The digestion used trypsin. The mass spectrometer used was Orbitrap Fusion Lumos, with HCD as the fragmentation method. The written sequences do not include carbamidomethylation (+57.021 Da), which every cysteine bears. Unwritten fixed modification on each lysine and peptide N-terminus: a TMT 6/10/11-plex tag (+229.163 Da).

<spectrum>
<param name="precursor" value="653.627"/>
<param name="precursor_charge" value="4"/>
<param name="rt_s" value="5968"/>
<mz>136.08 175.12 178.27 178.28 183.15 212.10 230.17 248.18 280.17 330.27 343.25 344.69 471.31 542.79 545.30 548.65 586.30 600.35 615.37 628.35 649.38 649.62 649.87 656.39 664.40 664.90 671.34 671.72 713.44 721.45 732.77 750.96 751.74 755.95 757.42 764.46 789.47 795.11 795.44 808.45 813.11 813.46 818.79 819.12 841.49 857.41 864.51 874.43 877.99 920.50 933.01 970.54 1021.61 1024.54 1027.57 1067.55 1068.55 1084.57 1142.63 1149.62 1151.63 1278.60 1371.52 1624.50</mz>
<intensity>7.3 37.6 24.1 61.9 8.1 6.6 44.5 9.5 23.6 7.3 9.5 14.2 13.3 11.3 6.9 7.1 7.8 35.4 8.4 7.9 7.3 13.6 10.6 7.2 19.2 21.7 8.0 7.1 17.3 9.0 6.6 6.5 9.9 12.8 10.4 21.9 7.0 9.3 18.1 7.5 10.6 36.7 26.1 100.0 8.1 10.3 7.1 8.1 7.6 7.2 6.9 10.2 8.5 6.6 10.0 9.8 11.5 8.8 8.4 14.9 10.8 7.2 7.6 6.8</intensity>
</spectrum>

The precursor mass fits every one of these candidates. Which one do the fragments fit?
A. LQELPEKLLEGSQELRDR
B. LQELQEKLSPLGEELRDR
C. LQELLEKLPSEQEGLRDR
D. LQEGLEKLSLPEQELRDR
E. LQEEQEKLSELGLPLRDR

Candidate B, LQELQEKLSPLGEELRDR.

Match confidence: high, 99%
Ions assigned: 175.12 is y(1), 280.17 is y(4)^2, 344.69 is y(5)^2, 874.43 is y(7), 1084.57 is y(9), 542.79 is y(9)^2, 586.30 is y(10)^2, 343.25 is b(1), 471.31 is b(2), 600.35 is b(3), 713.44 is b(4), 841.49 is b(5), 970.54 is b(6), 664.40 is b(7)^2, 764.46 is b(9)^2, 671.34 is y(5)-NH3, 857.41 is y(7)-NH3, 1067.55 is y(9)-NH3, 615.37 is internal QEK, 230.17 is whole tag, 664.90 is b(7)^2 isotope, 1068.55 is y(9)-NH3 isotope